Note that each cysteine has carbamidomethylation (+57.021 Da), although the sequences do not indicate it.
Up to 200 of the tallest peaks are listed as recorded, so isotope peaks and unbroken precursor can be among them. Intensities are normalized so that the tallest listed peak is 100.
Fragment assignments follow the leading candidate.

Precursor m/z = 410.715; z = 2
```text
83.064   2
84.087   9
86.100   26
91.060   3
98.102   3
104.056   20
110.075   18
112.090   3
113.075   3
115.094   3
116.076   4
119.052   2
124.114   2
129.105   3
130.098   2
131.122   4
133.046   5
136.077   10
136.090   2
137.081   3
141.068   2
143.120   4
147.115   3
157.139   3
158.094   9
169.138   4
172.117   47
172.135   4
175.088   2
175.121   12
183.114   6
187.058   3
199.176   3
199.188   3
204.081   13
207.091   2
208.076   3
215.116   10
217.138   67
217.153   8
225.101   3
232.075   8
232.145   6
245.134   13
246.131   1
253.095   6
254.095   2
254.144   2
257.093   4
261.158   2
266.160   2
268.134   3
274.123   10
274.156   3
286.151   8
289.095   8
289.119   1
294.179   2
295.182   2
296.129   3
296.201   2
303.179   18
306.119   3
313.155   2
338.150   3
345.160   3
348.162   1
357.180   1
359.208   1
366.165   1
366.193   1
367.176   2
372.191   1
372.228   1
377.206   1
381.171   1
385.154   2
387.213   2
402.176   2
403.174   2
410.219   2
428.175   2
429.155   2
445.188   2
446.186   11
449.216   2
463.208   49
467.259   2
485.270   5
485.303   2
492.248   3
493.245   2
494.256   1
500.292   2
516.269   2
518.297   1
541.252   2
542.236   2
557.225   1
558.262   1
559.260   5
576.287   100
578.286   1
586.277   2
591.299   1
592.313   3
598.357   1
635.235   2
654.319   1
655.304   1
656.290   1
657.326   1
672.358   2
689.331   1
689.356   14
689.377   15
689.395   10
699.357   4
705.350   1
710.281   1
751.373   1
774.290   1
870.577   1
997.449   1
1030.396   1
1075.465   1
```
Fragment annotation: 175.121 y1, 232.145 y2, 303.179 y3, 463.208 y4, 576.287 y5, 689.377 y6, 245.134 b2, 158.094 y1-NH3, 215.116 y2-NH3, 286.151 y3-NH3, 446.186 y4-NH3, 559.260 y5-NH3, 672.358 y6-NH3, 217.138 a2, 204.081 CA-CO internal, 232.075 CA internal, 274.123 LC internal, 289.095 CAG internal, 345.160 LCA internal, 104.056 imm(M)
Candidates:
- MLLCAGR | 99%
Mods: only the fixed ones
Theoretical neutral mass: 819.4095 Da
Intensity explained: 52%
Cleavages seen: 6 of 6
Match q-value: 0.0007
Order taken from the database: none

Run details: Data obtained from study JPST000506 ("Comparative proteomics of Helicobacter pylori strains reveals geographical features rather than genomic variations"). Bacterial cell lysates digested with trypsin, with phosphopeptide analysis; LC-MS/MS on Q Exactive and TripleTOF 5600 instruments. Experimental condition: organism: Helicobacter pylori. The protease used was trypsin.